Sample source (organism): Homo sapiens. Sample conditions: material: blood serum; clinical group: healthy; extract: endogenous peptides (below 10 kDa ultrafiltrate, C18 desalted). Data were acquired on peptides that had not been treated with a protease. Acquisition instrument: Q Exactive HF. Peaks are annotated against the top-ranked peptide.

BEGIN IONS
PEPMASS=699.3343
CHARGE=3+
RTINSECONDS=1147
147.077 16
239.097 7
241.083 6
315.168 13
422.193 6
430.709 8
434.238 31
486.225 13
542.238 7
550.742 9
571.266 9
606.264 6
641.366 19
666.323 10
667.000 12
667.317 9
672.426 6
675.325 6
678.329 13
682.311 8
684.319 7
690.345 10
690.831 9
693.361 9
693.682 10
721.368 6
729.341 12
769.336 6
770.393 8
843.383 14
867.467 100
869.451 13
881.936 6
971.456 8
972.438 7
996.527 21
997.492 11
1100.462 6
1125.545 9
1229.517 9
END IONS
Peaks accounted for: 867.467 (y8), 434.238 (y8++), 996.527 (y9), 641.366 (y6), 147.077 (y1), 843.383 (b8), 315.168 (y3), 486.225 (b9++), 729.341 (b7), 571.266 (b5), 550.742 (b10++), 1125.545 (y10), 1229.517 (b11), 971.456 (b9), 684.319 (y12++), 542.238 (b10-NH3++), 675.325 (y12-H2O++), 606.264 (b11-H2O++), 422.193 (b8++)
Peptide call: TPKDESANQEEPEARVPAQ, probability 0.99
Elemental formula: C86H138N26O35 | Precursor mass error: -0.3 ppm | Protein match: Vasodilator-stimulated phosphoprotein (VASP, P50552) | Position in protein: 284-302 | Neutral mass: 2094.981 Da | Residues the ladder does not order: T1-E5, S6-A7, P12-E13, A14-V16, P17-A18